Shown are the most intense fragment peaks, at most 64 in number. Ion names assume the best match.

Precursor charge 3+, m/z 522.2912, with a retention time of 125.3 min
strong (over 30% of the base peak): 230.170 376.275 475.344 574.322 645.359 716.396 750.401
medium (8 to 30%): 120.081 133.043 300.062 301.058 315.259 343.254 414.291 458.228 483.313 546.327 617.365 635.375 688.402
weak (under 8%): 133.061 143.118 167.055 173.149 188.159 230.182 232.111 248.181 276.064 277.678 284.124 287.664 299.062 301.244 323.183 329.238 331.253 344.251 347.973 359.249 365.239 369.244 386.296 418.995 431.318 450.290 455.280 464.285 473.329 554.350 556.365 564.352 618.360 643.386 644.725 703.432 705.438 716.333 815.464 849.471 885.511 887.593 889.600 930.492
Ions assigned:
- y1 +K[TMT6plex], 376.275
- y2 +V, 475.344
- y3 +C[Carbamidomethyl], 635.375
- y4 +D, 750.401
- y5 +V, 849.471
- b1 +[TMT6plex]-I, 343.254
- b2 +A, 414.291
- b3 +C[Carbamidomethyl], 574.322
- b4 +A, 645.359
- b5 +A, 716.396
- b6 +V, 815.464
- b7 +D, 930.492
- y1-NH3, 359.249
- y3-H2O, 617.365
- a1, 315.259
- a2, 386.296
- a3, 546.327
- a5, 688.402
- internal-DC[Carbamidomethyl], 276.064
- imm C(cam), 133.043
- intact tag, 230.170
ID: [TMT6plex]-IAC[Carbamidomethyl]AAVDC[Carbamidomethyl]VK[TMT6plex]
Confidence: confident
PTMs: a TMT 6/10/11-plex tag on the N-terminus, carbamidomethylation on C3, carbamidomethylation on C8 and a TMT 6/10/11-plex tag on K10
Molecular formula: C61[13C]8H119N15[15N]2O19S2
Precursor mass error: -0.1 ppm
Cleavages seen: 9 of 9
Protein: Protein disulfide-isomerase A5 (PDIA5, Q14554)
Species: Homo sapiens

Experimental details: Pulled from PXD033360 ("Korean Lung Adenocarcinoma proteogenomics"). The sample under study is from Homo sapiens. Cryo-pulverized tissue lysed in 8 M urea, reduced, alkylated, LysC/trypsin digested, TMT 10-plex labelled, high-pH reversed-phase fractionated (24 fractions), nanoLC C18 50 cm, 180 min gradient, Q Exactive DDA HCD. Conditions of this sample: material: lung tissue; clinical group: never-smoker lung adenocarcinoma without EGFR or ALK alteration; extract: tryptic peptides, high-pH reversed-phase fraction, global proteome; fraction: 2. Proteins were digested with trypsin. Instrument used: Q Exactive. Fragmentation used: HCD.